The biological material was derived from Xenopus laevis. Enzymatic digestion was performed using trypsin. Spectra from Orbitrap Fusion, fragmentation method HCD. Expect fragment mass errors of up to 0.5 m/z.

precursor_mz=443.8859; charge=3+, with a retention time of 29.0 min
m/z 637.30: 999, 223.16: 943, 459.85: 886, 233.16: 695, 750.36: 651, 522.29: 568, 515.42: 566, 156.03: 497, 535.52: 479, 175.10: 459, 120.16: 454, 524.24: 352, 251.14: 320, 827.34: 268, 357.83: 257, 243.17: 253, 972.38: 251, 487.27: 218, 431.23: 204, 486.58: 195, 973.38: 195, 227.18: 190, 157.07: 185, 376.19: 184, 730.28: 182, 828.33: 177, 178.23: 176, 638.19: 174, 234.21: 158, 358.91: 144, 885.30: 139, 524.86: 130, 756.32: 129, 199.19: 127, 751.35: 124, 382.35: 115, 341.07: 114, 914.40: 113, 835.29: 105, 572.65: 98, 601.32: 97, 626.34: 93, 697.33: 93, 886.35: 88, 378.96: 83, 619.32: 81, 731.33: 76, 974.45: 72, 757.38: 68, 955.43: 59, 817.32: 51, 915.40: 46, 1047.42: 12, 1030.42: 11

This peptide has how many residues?
Residues: 11.

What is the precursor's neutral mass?
A neutral mass of 1328.636 Da follows from (m/z − 1.00728) × 3.

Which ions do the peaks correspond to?
156.03 y1 +H, 756.32 y6, 378.96 y6++, 885.30 y7 +E, 535.52 y9++ +PS, 223.16 b4++, 233.16 a2, 243.17 y2 or b2-H2O, 486.58 y8++ or b8++, 972.38 y8 or b8, 120.16 imm F, 757.38 y6 iso1, 886.35 y7 iso1

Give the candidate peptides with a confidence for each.
FLPSELREDSH
Certainty: high

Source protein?
Talin-1 (XELAEV_18004235mg, A0A974GZT7), residues 2602 to 2612 (other genes whose proteins hold it: 4).

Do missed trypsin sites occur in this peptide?
1, located after R7.

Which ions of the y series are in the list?
y1, y6, y7 and y9.